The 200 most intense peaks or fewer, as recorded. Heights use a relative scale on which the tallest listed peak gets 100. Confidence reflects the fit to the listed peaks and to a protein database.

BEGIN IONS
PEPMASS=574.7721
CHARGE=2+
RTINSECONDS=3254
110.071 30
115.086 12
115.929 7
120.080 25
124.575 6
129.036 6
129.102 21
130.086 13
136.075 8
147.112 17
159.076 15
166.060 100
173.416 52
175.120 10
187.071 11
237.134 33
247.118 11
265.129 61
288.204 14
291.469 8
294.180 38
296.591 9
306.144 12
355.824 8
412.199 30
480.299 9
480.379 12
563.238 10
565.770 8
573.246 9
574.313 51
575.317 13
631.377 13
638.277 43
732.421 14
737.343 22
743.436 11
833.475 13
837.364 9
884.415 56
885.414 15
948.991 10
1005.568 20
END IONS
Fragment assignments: 147.112 -> y(1) +K, 294.180 -> y(2) +F, 638.277 -> y(6), 737.343 -> y(7) +V, 884.415 -> y(8) +F, 166.060 -> b(1) +(fo)-H, 265.129 -> b(2) +V, 412.199 -> b(3) +F, 129.102 -> y(1)-H2O, 130.086 -> y(1)-NH3, 563.238 -> y(5)-H2O, 247.118 -> b(2)-H2O, 237.134 -> a(2), 565.770 -> p-H2O++, 110.071 -> imm H, 120.080 -> imm F, 885.414 -> y(8) isotope
Putative peptide: (fo)-HVFVGGDDFK, 90%
Elemental formula: C53H73N13O16
Monoisotopic mass: 1147.5298 Da
Cleavages seen: 6 of 9
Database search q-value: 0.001
Residues the ladder does not order: G5-D8

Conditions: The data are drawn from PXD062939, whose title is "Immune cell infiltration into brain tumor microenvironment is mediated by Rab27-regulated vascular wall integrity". Species: Mus musculus. Sample conditions: genotype: Rab27a/b double heterozygous; time: 3 months of age. Enzymatic digestion was performed using trypsin. Which instrument? Orbitrap Fusion.